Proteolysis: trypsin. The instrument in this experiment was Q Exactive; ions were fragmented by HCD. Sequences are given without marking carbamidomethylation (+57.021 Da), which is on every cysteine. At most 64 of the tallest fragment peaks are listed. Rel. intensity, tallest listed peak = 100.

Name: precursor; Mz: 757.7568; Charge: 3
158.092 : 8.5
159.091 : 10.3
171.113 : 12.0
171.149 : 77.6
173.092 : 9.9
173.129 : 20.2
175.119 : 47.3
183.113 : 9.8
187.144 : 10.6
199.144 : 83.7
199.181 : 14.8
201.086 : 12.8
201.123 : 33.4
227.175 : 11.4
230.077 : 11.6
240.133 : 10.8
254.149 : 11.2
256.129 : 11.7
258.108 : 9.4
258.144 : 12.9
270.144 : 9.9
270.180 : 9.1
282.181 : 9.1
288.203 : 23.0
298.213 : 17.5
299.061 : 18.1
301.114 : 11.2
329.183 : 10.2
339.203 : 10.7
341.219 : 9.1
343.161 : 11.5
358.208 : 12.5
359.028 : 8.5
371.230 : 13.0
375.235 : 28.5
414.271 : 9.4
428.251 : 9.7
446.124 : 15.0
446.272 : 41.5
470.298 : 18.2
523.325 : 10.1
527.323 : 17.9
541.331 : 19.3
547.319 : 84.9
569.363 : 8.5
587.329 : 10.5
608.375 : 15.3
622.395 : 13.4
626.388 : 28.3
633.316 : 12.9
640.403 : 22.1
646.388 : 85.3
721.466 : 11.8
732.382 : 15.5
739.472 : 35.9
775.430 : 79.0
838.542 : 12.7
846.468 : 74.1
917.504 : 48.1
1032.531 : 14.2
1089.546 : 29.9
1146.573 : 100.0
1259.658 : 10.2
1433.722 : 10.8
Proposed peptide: VVVTGLGIVSSIGGDAAEVTASLR
Assignment confidence: 99%
Formula: C98H171N27O34 | Theoretical neutral mass: 2270.2482 Da | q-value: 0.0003 | Order not shown by the fragments: T4-L6
Marked peaks: 158.092 [y1-NH3], 171.113 [int GL], 171.149 [a2], 173.092 [int TA], 173.129 [int VT-CO], 175.119 [y1], 183.113 [int VT-H2O], 199.144 [b2], 201.086 [int AE], 201.123 [int VT], 230.077 [int GGD], 240.133 [int VTG-H2O], 258.108 [int DAA], 258.144 [int VTG], 270.180 [int GIV], 288.203 [y2], 298.213 [b3], 301.114 [int GGDA], 329.183 [int TGLG], 341.219 [int GLGI], 343.161 [int IGGD], 358.208 [y3-NH3], 371.230 [int VTGL], 375.235 [y3], 446.272 [y4], 547.319 [y5], 569.363 [b6], 608.375 [b7-H2O], 626.388 [b7], 646.388 [y6], 721.466 [b8-H2O], 739.472 [b8], 775.430 [y7], 838.542 [b9], 846.468 [y8], 917.504 [y9], 1032.531 [y10], 1089.546 [y11], 1146.573 [y12], 1259.658 [y13], 1433.722 [y15]